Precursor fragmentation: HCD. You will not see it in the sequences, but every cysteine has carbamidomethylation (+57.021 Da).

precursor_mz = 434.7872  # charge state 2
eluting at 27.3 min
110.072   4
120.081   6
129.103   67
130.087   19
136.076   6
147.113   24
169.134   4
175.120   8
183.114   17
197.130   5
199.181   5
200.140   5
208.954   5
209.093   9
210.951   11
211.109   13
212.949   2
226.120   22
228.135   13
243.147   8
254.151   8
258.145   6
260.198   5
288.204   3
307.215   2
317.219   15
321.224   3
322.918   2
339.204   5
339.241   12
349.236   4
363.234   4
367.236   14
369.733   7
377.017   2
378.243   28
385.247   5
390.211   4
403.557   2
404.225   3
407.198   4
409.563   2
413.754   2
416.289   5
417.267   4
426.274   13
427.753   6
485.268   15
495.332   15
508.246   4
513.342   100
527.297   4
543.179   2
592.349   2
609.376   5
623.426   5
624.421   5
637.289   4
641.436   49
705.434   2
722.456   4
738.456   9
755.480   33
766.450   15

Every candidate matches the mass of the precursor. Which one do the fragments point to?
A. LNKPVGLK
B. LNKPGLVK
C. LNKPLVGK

The answer is A, LNKPVGLK.

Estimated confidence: confident
Ions assigned:
y1: 147.113
y2: 260.198
y3: 317.219
y4: 416.289
y5: 513.342
y6: 641.436
y6^2: 321.224
y7: 755.480
y7^2: 378.243
b2: 228.135
b6: 609.376
b7: 722.456
y1-H2O: 129.103
y1-NH3: 130.087
y7-NH3: 738.456
y7-NH3^2: 369.733
b2-NH3: 211.109
b3-NH3: 339.204
b6-NH3: 592.349
b7-NH3: 705.434
a2: 200.140
prec-NH3^2: 426.274
internal PV-CO: 169.134
internal PV: 197.130
internal NK: 243.147
internal PVG: 254.151
internal PVGL: 367.236